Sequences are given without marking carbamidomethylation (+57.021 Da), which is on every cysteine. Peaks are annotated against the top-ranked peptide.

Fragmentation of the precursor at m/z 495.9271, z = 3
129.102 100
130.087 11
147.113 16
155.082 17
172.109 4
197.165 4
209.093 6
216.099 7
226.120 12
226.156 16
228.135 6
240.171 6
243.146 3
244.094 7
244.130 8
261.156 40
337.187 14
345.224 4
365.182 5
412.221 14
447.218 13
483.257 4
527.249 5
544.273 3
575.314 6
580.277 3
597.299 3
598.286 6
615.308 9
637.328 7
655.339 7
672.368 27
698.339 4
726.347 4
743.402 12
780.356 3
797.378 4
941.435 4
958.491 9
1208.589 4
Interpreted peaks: y1+ +K (147.113), y2+ +N (261.156), y4+ +AD (447.218), y5+ +K (575.314), y6+ +P (672.368), y7+ +A (743.402), y9+ +SQ (958.491), y10++ +E (544.273), b1+ +[Carbamyl]-K (172.109), b5+ (615.308), y1-H2O+ (129.102), y1-NH3+ (130.087), y2-H2O+ (243.146), y2-NH3+ (244.130), y6-NH3+ (655.339), b5-H2O+ (597.299), b5-NH3+ (598.286), b6-NH3+ (726.347), b7-NH3+ (797.378), b11-NH3+ (1208.589), SQ internal (216.099), PK internal (226.156), LN internal (228.135), NE internal (244.094), PKAD internal (412.221)
Possible sequences:
- [Carbamyl]-KLNESQAPKADNK (90%)
Elemental formula: C61H104N20O23
Calculated mass: 1484.7583 Da
Mass error: +0.8 ppm
Matched intensity: 78%
Cleavages seen: 10 of 12
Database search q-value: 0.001
Order taken from the database: L2-N3, A10-D11

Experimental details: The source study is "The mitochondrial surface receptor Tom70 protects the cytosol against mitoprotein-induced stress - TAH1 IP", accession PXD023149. Biological source: Saccharomyces cerevisiae. Recorded for this sample: material: cell lysate; extract: GFP-Trap immunoprecipitate. Digestion: trypsin. Which instrument? Q Exactive HF. The software merged each recognised isotope cluster into one peak at charge 1.